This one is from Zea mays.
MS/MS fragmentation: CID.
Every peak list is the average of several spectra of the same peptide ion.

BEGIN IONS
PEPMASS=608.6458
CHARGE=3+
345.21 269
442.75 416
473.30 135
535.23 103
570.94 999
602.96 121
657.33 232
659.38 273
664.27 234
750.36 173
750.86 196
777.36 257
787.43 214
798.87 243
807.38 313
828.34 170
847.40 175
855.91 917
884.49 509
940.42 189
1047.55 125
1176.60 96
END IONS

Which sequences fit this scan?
{"LPNWHEYPQWKPTK": "firm, 99%"}

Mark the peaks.
345.21 = y3, 473.30 = y4, 659.38 = y5, 787.43 = y6, 884.49 = y7, 442.75 = y7^2, 1047.55 = y8, 1176.60 = y9, 657.33 = y10^2, 750.36 = y11^2, 807.38 = y12^2, 855.91 = y13^2, 570.94 = y13^3, 777.36 = b6, 940.42 = b7, 798.87 = y12-NH3^2, 847.40 = y13-NH3^2, 602.96 = precursor-NH3^3, 535.23 = internal PNWH, 664.27 = internal PNWHE, 750.86 = y11^2 isotope